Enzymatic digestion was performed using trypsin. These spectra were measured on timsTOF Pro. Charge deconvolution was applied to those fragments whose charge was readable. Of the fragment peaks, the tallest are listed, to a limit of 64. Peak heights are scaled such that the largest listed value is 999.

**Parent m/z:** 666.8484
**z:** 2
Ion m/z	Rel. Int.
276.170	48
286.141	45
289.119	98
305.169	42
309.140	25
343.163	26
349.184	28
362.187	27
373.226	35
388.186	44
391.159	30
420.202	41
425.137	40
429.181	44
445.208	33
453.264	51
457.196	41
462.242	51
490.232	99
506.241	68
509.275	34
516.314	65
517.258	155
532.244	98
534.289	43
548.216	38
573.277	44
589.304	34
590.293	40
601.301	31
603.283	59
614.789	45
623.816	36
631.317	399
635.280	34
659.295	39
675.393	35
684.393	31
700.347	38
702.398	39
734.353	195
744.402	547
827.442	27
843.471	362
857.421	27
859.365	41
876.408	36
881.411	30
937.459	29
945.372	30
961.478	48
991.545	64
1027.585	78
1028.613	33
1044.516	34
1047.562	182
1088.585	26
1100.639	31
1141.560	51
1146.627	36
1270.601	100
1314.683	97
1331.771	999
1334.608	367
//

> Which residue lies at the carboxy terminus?
That is arginine (R).

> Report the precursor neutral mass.
1331.682 Da = 2 × (m/z − 1.00728).

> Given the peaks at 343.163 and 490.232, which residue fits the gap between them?
Observed difference: 147.069. Matching residue: phenylalanine (F). Residue mass: 147.068.

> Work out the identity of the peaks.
[(532.244, "y4"), (631.317, "y5"), (744.402, "y6"), (843.471, "y7"), (1047.562, "y9"), (1146.627, "y10"), (286.141, "b3"), (343.163, "b4"), (490.232, "b5"), (589.304, "b6"), (1141.560, "b11-NH3")]

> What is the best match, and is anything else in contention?
GEVGFVLVDNQR
Probability: 0.99

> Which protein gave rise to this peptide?
IgGFc-binding protein (FCGBP, Q9Y6R7), residues 545 to 556.

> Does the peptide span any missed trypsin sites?
Zero missed sites.

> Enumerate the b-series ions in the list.
b3, b4, b5 and b6.

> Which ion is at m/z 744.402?
m/z 744.402 is due to y6, that is, the last 6 residues (LVDNQR), charge 1+.